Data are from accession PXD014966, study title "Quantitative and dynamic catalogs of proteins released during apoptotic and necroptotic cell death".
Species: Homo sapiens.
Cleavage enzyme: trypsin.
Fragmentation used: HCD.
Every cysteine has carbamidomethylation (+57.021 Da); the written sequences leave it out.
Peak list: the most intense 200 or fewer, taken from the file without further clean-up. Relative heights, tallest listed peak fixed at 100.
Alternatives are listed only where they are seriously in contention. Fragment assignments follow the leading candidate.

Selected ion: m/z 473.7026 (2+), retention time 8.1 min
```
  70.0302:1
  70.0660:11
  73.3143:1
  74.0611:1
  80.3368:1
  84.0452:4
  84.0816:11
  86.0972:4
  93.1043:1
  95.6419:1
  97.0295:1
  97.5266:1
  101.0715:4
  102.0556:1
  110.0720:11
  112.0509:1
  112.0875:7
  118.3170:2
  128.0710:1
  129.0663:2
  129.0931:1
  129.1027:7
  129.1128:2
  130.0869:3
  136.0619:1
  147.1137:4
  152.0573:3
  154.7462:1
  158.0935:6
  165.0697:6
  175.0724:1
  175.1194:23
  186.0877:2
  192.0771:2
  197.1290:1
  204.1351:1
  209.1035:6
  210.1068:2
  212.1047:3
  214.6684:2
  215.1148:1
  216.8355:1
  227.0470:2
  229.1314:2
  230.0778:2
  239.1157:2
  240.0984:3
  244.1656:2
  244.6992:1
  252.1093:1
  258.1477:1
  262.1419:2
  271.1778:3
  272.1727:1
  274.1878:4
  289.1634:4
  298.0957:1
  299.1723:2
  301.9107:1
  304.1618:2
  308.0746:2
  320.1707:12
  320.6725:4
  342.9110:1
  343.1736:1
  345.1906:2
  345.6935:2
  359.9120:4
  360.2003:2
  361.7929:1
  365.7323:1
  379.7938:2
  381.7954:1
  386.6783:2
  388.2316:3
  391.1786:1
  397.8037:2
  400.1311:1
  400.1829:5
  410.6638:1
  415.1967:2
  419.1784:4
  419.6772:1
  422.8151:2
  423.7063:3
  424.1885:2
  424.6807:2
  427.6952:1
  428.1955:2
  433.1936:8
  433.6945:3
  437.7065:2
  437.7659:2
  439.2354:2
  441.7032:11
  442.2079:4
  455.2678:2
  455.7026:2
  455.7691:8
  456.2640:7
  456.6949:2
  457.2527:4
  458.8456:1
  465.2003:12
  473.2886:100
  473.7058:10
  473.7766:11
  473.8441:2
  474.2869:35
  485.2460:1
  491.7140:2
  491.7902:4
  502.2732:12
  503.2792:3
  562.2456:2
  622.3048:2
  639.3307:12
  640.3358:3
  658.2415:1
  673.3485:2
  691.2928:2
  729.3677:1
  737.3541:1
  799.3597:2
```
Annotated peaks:
y1+ +R 175.1194
y2+ +N 289.1634
y3+ +V 388.2316
y4+ +N 502.2732
y5+ +H 639.3307
y5++ 320.1707
y6+ +C 799.3597
y6++ 400.1829
b2+ +M(ox)C 308.0746
b5+ +HNV 658.2415
y1-NH3+ 158.0935
y4-NH3+ 485.2460
y5-NH3+ 622.3048
parent-CH4SO++ 441.7032
parent++ 473.7058
H immonium 110.0720
R-NH3 immonium 112.0875
R immonium 129.1128
y5++ isotope 320.6725
parent-CH4SO++ isotope 442.2079
y4+ isotope 503.2792
y5+ isotope 640.3358
Peptide: M(ox)CHNVNR (very strong, 99%)
Modified residues: oxidation on M1; Formula: C35H59N15O12S2; Calculated mass: 945.3909 Da; Precursor mass error: -0.3 ppm; Share of listed intensity explained: 26%; Protein: GMP synthase [glutamine-hydrolyzing] (GMPS, P49915); Protein positions: 553-559; Order not shown by the fragments: none